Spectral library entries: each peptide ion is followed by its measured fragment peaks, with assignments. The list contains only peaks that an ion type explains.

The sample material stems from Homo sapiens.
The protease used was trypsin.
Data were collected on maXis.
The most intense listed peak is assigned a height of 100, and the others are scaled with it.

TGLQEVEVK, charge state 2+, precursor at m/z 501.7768
> mz:246.183 | int:9 | label:y2
> mz:258.110 | int:8 | label:internal QE
> mz:272.163 | int:6 | label:b3
> mz:371.195 | int:11 | label:internal LQE
> mz:375.225 | int:29 | label:y3
> mz:400.217 | int:10 | label:b4
> mz:470.260 | int:6 | label:internal LQEV
> mz:474.293 | int:54 | label:y4
> mz:486.219 | int:27 | label:internal QEVE
> mz:529.263 | int:8 | label:b5
> mz:585.319 | int:22 | label:y5-18
> mz:586.312 | int:7 | label:y5-17
> mz:603.336 | int:81 | label:y5
> mz:713.380 | int:56 | label:y6-18
> mz:714.369 | int:67 | label:y6-17
> mz:731.393 | int:100 | label:y6
> mz:757.383 | int:10 | label:b7
> mz:844.476 | int:38 | label:y7
> mz:901.497 | int:40 | label:y8
Posterior probability: 99%